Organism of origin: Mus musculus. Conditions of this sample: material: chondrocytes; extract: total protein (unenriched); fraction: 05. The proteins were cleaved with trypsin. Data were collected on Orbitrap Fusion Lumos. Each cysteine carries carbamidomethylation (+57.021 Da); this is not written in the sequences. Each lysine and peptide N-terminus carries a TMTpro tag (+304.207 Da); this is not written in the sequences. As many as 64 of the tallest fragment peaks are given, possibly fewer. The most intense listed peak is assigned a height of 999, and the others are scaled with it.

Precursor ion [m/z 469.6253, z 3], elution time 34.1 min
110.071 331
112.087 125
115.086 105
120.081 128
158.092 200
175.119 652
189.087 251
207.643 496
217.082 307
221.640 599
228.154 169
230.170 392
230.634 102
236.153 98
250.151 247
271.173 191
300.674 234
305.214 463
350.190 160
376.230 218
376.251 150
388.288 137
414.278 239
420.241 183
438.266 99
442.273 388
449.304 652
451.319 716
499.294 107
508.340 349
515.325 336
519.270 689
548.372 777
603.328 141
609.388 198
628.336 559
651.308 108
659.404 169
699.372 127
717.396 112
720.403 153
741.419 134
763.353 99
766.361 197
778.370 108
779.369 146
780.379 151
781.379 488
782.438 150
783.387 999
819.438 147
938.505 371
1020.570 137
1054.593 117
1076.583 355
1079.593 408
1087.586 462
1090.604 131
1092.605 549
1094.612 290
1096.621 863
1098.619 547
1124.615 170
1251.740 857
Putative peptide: ARPETPK
Confidence: 0.90
Other candidates: nothing close
Modifications: only the fixed ones | Calculated mass: 1405.8538 Da | Matched intensity: 14% | Bonds covered: 4 of 6 | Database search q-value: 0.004 | Precursor neutral mass: 1405.854 Da
Peaks accounted for: imm R-NH3 (112.087); tag ion (305.214); b1 (376.251); y5++ (438.266); y1 (451.319); b2-NH3 (515.325); y2 (548.372); b4-NH3 (741.419)